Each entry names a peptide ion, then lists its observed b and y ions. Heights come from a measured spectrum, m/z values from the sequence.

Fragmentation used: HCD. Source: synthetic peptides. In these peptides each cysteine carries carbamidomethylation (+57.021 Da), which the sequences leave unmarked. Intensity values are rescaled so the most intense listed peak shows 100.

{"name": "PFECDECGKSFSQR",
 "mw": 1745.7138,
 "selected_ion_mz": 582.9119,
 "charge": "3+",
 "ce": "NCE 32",
 "x": [175.119, 245.128, 303.178, 374.171, 390.210, 485.232, 537.278, 549.753, 607.267, 624.310, 649.229, 687.282, 751.804, 809.426, 825.338, 969.457, 1098.500],
 "height": [27.0, 28.4, 6.4, 11.4, 27.4, 18.1, 29.3, 16.8, 18.6, 74.3, 8.3, 62.9, 100.0, 26.2, 88.8, 12.0, 9.8],
 "assignment": ["y1", "b2", "y2", "b3", "y3", "y8++", "y4", "y9++", "y10++", "y5", "b5", "y11++", "y12++", "y7", "y13++", "y8", "y9"]}

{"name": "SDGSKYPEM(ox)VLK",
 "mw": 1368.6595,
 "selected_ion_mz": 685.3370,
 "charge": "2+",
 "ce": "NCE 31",
 "x": [147.113, 203.066, 260.088, 260.197, 347.120, 359.265, 366.702, 368.169, 432.690, 448.233, 475.215, 506.208, 506.301, 512.281, 555.742, 555.797, 584.308, 612.284, 635.343, 638.278, 641.821, 732.396, 735.331, 864.373, 895.459, 1011.409, 1023.554, 1110.477, 1167.608, 1223.561],
 "height": [40.5, 22.7, 14.8, 37.5, 17.8, 8.4, 0.7, 0.6, 3.9, 0.8, 19.0, 24.8, 10.0, 10.0, 3.5, 4.0, 48.4, 0.7, 5.8, 54.9, 7.0, 100.0, 2.1, 10.9, 61.7, 13.9, 9.6, 16.7, 3.3, 6.8],
 "assignment": ["y1", "b2", "b3", "y2", "b4", "y3", "y6++", "b7++", "b8++", "y7++", "b5", "b9++", "y4", "y8++", "b10++", "y9++", "y10++", "b11++", "y5", "b6", "y11++", "y6", "b7", "b8", "y7", "b9", "y8", "b10", "y10", "b11"]}

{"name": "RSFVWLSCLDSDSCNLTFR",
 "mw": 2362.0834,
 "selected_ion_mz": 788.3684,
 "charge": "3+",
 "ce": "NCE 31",
 "x": [175.119, 244.140, 322.187, 338.682, 391.209, 395.224, 423.235, 438.740, 490.277, 536.319, 650.362, 676.357, 789.441, 810.393, 876.473, 897.425, 1012.452, 1036.503, 1099.484, 1149.587, 1214.511, 1264.614, 1327.595, 1574.657],
 "height": [20.9, 3.5, 19.3, 7.2, 6.1, 17.2, 31.9, 4.6, 37.3, 11.4, 21.9, 54.2, 100.0, 19.5, 26.5, 43.5, 21.0, 23.3, 34.8, 7.0, 39.1, 12.4, 14.1, 4.6],
 "assignment": ["y1", "b2", "y2", "b5++", "b3", "b6++", "y3", "b7++", "b4", "y4", "y5", "b5", "b6", "y6", "b7", "y7", "y8", "b8", "y9", "b9", "y10", "b10", "y11", "y13"]}

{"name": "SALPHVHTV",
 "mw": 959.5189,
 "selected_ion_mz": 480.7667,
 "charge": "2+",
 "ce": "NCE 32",
 "x": [110.071, 118.086, 159.076, 219.134, 272.160, 296.664, 345.190, 356.193, 369.213, 371.703, 401.732, 422.227, 437.251, 455.261, 506.272, 592.320, 605.341, 689.373, 742.399, 802.457, 843.447],
 "height": [7.9, 3.3, 55.6, 20.1, 12.2, 15.8, 57.5, 49.3, 1.2, 3.6, 10.0, 2.9, 20.2, 17.7, 3.9, 24.8, 4.8, 100.0, 4.9, 7.9, 1.1],
 "assignment": ["imm(H)", "y1", "b2", "y2", "b3", "y5++", "y6++", "y3", "b4", "b7++", "y7++", "b8++", "y8++", "y4", "b5", "y5", "b6", "y6", "b7", "y7", "b8"]}